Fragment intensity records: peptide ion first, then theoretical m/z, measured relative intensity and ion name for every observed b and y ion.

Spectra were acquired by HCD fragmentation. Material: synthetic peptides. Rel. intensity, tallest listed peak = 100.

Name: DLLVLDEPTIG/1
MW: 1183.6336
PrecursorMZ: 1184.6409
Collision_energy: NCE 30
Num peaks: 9
189.123 5 y2
229.118 41 b2
342.202 100 b3
387.224 46 y4
441.271 61 b4
516.266 3 y5
554.355 12 b5
669.382 9 b6
798.424 11 b7

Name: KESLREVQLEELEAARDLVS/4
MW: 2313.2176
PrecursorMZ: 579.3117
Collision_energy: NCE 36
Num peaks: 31
106.050 100 y1
205.118 12 y2
258.145 4 b2
421.740 6 b7^2+
485.769 31 b8^2+
487.269 2 y9^2+
542.311 32 b9^2+
589.330 4 y5
606.833 43 b10^2+
614.362 3 b5
616.312 2 y11^2+
628.006 2 b16^3+
657.357 10 y17^3+
660.367 17 y6
666.348 90 b17^3+
671.354 66 b11^2+
672.854 3 y12^2+
704.043 15 b18^3+
727.896 17 b12^2+
729.381 2 y19^3+
731.405 20 y7
743.405 2 b6
792.417 6 b13^2+
827.936 1 b14^2+
842.473 7 b7
860.447 9 y8
970.532 6 b8
973.531 1 y9
999.019 31 b17^2+
1055.561 15 b18^2+
1083.616 2 b9

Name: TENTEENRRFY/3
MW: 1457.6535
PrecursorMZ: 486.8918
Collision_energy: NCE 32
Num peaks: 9
182.081 11 y1
231.098 10 b2
378.201 8 y5^2+
442.722 7 y6^2+
485.251 2 y3
507.244 6 y7^2+
557.767 15 y8^2+
614.789 100 y9^2+
679.310 40 y10^2+

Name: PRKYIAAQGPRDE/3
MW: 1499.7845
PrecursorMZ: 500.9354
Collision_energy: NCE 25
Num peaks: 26
148.060 5 y1
254.161 3 b2
258.624 4 y4^2+
263.087 2 y2
273.163 2 b4^2+
287.135 9 y5^2+
329.705 20 b5^2+
351.164 12 y6^2+
365.224 36 b6^2+
386.683 9 y7^2+
400.742 56 b7^2+
422.201 3 y8^2+
464.772 57 b8^2+
493.283 23 b9^2+
516.241 29 y4
545.319 4 b4
573.263 100 y5
619.859 2 b11^2+
658.404 11 b5
677.373 2 b12^2+
701.321 51 y6
729.441 14 b6
772.358 27 y7
800.478 13 b7
843.396 14 y8
928.536 3 b8

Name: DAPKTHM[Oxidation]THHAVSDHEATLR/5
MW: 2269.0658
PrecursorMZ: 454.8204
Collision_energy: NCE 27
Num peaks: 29
175.119 18 y1
187.071 41 b2
288.203 14 y2
325.666 5 b6^2+
363.698 27 y6^2+
389.251 36 y3
391.514 5 b10^3+
412.542 64 y11^3+
415.193 5 b11^3+
421.212 9 y7^2+
448.216 5 b12^3+
458.229 9 y12^3+
460.288 100 y4
464.728 32 y8^2+
491.911 9 y13^3+
513.267 9 b5
514.262 55 y9^2+
515.569 9 b14^3+
518.237 18 b9^2+
540.923 18 y14^3+
549.781 45 y10^2+
561.255 9 b15^3+
586.609 23 y15^3+
589.330 59 y5
618.310 23 y11^2+
620.292 59 y16^3+
662.990 14 y17^3+
772.849 9 b14^2+
928.448 9 y8

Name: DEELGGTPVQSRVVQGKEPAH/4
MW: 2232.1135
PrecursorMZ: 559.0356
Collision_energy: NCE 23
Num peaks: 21
156.077 4 y1
245.077 33 b2
324.167 1 y3
374.119 43 b3
433.230 2 y8^2+
487.203 9 b4
511.283 47 y14^3+
544.225 2 b5
544.965 8 y15^3+
563.973 17 y16^3+
582.980 100 y17^3+
604.331 3 y11^2+
620.674 41 y18^3+
638.326 2 y6
663.689 13 y19^3+
668.360 6 y12^2+
702.294 1 b7
717.894 3 y13^2+
766.421 29 y14^2+
845.455 1 y16^2+
873.966 7 y17^2+